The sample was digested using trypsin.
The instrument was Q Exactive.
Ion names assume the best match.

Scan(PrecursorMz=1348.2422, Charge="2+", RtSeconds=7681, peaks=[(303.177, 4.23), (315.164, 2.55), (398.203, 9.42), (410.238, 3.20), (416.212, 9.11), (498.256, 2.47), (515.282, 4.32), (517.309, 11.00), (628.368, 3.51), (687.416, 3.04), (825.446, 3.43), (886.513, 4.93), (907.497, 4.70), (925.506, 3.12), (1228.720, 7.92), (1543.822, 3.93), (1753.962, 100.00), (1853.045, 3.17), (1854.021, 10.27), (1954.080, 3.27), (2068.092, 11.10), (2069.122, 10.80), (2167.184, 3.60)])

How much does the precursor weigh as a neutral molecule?
The neutral mass is 2694.470 Da, from (m/z − 1.00728) × 2.

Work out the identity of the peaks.
y2 +QR	303.18
y4 +TI	517.31
y6 +AV	687.42
y8 +AQ	886.51
y13	1543.82
y15 +PL	1753.96
y16 +V	1853.05
y17 +T	1954.08
y19 +VN	2167.18
b3 +INS	315.16
b4 +T	416.21
b6 +LV	628.37
b4-H2O	398.20
b8-H2O	825.45
b9-NH3	925.51

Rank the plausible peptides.
INSTLVNTVPLWETQLAQAVTIQR
Assignment confidence: 0.99
Other possibilities: none

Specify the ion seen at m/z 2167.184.
The ion y19 gives the peak at m/z 2167.184; it corresponds to the last 19 residues (VNTVPLWETQLAQAVTIQR), charge 1+.

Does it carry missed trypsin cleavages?
No missed cleavages.

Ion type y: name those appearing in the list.
y2, y4, y6, y8, y13, y15, y16, y17 and y19.